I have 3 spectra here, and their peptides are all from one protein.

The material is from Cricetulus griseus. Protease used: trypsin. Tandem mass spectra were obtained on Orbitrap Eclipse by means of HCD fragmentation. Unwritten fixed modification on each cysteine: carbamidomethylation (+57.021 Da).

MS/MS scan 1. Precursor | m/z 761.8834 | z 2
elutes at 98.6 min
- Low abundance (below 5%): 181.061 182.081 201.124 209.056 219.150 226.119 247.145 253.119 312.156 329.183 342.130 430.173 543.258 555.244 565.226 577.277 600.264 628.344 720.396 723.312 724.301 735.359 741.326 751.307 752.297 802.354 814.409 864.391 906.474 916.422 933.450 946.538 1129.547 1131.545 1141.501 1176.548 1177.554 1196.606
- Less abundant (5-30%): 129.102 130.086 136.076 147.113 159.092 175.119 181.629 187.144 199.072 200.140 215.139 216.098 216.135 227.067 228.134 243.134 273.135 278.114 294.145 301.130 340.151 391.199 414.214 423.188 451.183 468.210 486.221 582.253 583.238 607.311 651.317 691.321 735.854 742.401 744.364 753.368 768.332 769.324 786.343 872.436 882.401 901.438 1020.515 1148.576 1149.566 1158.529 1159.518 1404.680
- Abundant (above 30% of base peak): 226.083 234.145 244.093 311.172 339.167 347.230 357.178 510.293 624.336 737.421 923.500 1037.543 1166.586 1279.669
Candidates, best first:
1) ENLENWLNYLSK (99%)
Peak assignments: 1037.543 (y8), 737.421 (y6), 244.093 (b2), 1166.586 (y9), 624.336 (y5), 923.500 (y7), 234.145 (y2), 226.083 (b2-H2O), 339.167 (b3-H2O), 357.178 (b3), 1279.669 (y10), 510.293 (y4), 347.230 (y3), 768.332 (b6-H2O), 147.113 (y1), 243.134 (internal LE), 215.139 (internal LE-CO), 391.199 (internal LNY), 1020.515 (y8-NH3), 468.210 (b4-H2O), 159.092 (imm W), 129.102 (y1-H2O), 753.368 (p-NH3(2+)), 1149.566 (y9-NH3), 216.098 (a2), 1148.576 (y9-H2O), 136.076 (imm Y), 228.134 (internal NL), 582.253 (b5-H2O), 583.238 (b5-NH3), 769.324 (b6-NH3), 130.086 (y1-NH3), 486.221 (b4), 414.214 (internal NWL), 216.135 (y2-H2O), 607.311 (y5-NH3), 1158.529 (b9-H2O), 1159.518 (b9-NH3), 340.151 (b3-NH3), 227.067 (b2-NH3), 200.140 (internal NL-CO), 301.130 (internal NW), 786.343 (b6), 278.114 (internal NY), 273.135 (internal NW-CO), 882.401 (b7-NH3), 906.474 (y7-NH3), 430.173 (internal ENW), 600.264 (b5), 720.396 (y6-NH3), 201.124 (internal LS), 329.183 (a3), 543.258 (internal LENW), 577.277 (internal WLNY)

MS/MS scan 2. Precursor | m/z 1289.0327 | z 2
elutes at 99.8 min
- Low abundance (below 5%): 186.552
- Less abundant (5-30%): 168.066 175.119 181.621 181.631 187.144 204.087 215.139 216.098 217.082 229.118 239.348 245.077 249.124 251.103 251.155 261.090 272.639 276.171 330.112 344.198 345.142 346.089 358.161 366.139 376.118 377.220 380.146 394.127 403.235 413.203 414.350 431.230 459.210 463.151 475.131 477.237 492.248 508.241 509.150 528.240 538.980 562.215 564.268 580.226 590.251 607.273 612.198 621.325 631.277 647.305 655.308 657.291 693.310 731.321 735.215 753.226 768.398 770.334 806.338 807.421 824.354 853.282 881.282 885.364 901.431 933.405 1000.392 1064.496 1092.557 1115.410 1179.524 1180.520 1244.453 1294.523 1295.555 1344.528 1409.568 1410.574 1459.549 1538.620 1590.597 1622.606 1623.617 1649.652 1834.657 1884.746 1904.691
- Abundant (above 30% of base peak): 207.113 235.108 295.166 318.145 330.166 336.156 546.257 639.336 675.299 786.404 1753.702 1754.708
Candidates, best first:
1) SFTLDEMSQEDDDYDFKTDYL (99%)
Peak assignments: 318.145 (b3-H2O), 639.336 (y5), 336.156 (b3), 207.113 (a2), 235.108 (b2), 786.404 (y6), 330.166 (internal TLD), 1754.708 (y14 M+1), 546.257 (b5-H2O), 675.299 (b6-H2O), 1753.702 (y14), 295.166 (y2), 693.310 (b6), 431.230 (b4-H2O), 901.431 (y7), 245.077 (internal DE), 1064.496 (y8), 187.144 (internal TL-CO), 276.171 (internal FK), 217.082 (internal TD), 358.161 (internal LDE), 1538.620 (y12), 1884.746 (y15), 564.268 (b5), 1410.574 (y11 M+1), 459.210 (internal TLDE), 806.338 (b7-H2O), 380.146 (internal TDY), 508.241 (internal KTDY), 1649.652 (y13-NH3), 1409.568 (y11), 215.139 (internal TL), 394.127 (internal DDY), 1180.520 (y9 M+1), 376.118 (internal DEM), 229.118 (internal LD), 1179.524 (y9), 492.248 (internal DFKT), 216.098 (internal SQ), 249.124 (internal FT), 768.398 (y6-H2O), 463.151 (internal DEMS), 345.142 (internal SQE), 346.089 (internal DDD), 377.220 (internal FKT), 261.090 (internal EM), 824.354 (b7), 621.325 (y5-H2O), 509.150 (internal DDDY), 475.131 (internal EDDD), 477.237 (internal FTLD)

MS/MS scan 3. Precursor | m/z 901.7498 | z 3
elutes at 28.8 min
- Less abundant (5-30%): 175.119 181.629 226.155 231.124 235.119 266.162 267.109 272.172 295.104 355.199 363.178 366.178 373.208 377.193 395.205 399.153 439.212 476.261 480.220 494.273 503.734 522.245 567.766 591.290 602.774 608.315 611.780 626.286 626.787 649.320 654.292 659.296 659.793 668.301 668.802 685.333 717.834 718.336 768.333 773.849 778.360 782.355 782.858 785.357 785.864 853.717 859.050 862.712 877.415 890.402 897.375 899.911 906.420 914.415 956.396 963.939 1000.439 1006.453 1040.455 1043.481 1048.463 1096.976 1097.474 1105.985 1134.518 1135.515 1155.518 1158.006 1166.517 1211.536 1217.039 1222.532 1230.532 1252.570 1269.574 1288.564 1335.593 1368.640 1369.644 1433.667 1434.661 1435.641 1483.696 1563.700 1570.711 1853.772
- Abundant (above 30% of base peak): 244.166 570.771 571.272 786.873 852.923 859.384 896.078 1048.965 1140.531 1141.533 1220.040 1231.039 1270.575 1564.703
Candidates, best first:
1) KHEVNPGDEQSNVEPHQEFEEPK (99%)
Peak assignments: 244.166 (y2), 1141.533 (y9 M+1), 1140.531 (y9), 571.272 (y9(2+) M+1), 570.771 (y9(2+)), 1564.703 (b14 M+1), 1270.575 (y10 M+1), 896.078 (p-NH3(3+)), 608.315 (b5), 1269.574 (y10), 494.273 (b4), 782.858 (b14(2+) M+1), 1048.463 (y18(2+)), 1563.700 (b14), 266.162 (b2), 782.355 (b14(2+)), 718.336 (b13(2+) M+1), 906.420 (y7), 668.802 (b12(2+) M+1), 355.199 (y3-H2O), 591.290 (b5-NH3), 668.301 (b12(2+)), 659.793 (b12-NH3(2+)), 226.155 (y2-H2O), 877.415 (b8), 717.834 (b13(2+)), 377.193 (b3-H2O), 235.119 (internal PH), 267.109 (internal HE), 480.220 (internal HEVN), 659.296 (b12-H2O(2+)), 890.402 (b16-H2O(2+)), 785.864 (y13(2+) M+1), 395.205 (b3), 1006.453 (b9), 773.849 (b14-NH3(2+)), 649.320 (y5), 1043.481 (y8), 778.360 (y6), 1135.515 (b10 M+1), 626.787 (y10-H2O(2+) M+1), 1097.474 (y19-NH3(2+) M+1), 626.286 (y10-H2O(2+)), 1434.661 (b13), 1230.532 (b21(2+)), 366.178 (internal HEV), 1134.518 (b10), 768.333 (internal PHQEFE), 476.261 (b4-H2O), 1369.644 (y11 M+1), 1335.593 (b12), 567.766 (b10(2+)), 522.245 (y8(2+)), 1368.640 (y11), 859.050 (y22(3+)), 373.208 (y3), 785.357 (y13(2+)), 399.153 (internal PGDE), 1096.976 (y19-NH3(2+)), 363.178 (internal PHQ), 439.212 (b8(2+)), 503.734 (b9(2+))

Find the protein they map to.
Guanine nucleotide-binding protein-like 3 (Gnl3, A0A9J7F2E1).

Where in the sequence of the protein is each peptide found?
KHEVNPGDEQSNVEPHQEFEEPK (91-113), ENLENWLNYLSK (184-195), SFTLDEMSQEDDDYDFKTDYL (521-541).

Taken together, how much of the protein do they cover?
10% of the sequence (56 out of 541 residues).